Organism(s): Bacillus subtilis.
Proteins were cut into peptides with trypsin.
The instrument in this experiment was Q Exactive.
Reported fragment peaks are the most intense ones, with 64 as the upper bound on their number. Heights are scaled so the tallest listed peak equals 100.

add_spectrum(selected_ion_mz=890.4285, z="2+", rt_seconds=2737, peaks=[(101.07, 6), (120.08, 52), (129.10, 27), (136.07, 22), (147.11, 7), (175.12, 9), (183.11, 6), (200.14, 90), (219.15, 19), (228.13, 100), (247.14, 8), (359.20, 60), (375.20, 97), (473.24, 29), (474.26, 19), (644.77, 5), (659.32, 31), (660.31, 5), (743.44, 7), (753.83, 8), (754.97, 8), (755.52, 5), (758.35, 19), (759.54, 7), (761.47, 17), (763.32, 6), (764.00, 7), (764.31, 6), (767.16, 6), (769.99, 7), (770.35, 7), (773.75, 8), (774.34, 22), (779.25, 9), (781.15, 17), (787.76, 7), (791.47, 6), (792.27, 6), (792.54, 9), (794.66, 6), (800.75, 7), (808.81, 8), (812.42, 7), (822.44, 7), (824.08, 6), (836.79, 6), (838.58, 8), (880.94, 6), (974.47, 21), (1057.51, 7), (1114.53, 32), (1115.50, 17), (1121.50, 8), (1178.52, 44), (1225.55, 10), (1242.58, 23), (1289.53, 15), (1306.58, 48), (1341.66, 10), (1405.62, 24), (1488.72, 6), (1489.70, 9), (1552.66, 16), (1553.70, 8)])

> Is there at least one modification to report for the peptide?
Yes. What should be reported: oxidation on M7.

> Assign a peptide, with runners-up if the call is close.
NIFVQGM(+15.99)SLDWNPSR 99%

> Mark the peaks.
y1 at 175.12, y3 at 359.20, y4 at 473.24, y5 at 659.32, y6 at 774.34, y8 at 974.47, y9 at 1121.50, y10 at 1178.52, y11 at 1306.58, y12 at 1405.62, b2 at 228.13, b3 at 375.20, b4 at 474.26, y9-CH4SO at 1057.51, y11-CH4SO at 1242.58, y11-NH3 at 1289.53, y13-CH4SO at 1488.72, a2 at 200.14, FV-CO internal at 219.15, FV internal at 247.14, immonium Q at 101.07, immonium F at 120.08